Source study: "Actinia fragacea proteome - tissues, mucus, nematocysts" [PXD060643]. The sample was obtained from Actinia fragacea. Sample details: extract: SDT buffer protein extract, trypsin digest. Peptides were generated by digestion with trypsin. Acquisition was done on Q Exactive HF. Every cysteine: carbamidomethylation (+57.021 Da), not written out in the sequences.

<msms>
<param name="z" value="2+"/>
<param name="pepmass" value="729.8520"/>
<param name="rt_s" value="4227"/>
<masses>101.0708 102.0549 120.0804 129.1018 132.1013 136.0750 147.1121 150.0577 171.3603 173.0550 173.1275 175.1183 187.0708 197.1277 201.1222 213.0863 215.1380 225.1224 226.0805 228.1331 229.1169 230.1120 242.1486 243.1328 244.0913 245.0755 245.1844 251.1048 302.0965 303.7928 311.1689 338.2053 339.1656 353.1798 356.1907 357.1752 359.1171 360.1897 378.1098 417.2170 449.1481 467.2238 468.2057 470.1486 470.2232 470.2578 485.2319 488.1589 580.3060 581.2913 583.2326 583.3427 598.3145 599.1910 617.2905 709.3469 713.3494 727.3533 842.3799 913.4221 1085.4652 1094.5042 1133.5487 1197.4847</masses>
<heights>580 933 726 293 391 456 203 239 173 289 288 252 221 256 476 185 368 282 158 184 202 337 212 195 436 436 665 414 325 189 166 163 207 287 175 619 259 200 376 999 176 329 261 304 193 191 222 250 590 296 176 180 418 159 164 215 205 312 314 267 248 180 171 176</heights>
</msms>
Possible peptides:
1. ELQNLEDAGDELL, 0.99
PTMs: none
Calculated mass: 1457.6886 Da
Bond coverage: 9 of 12
Order not fixed by the main ion series: E1-L2, Q3-N4, G9-D10
Peaks accounted for: {"y1": 132.10, "y2": 245.18, "b2": 243.13, "b4": 485.23, "b5": 598.31, "b6": 727.35, "b7": 842.38, "b8": 913.42, "b10": 1085.47, "b2-H2O": 225.12, "b3-H2O": 353.18, "b4-H2O": 467.22, "b4-NH3": 468.21, "b5-H2O": 580.31, "b5-NH3": 581.29, "b6-H2O": 709.35, "b11-NH3": 1197.48, "a1": 102.05, "a2": 215.14, "int DAG": 244.09, "int GDE": 302.10, "int NLE-H2O": 339.17, "int LQN": 356.19, "int NLE": 357.18, "int DAGD": 359.12, "imm Q": 101.07}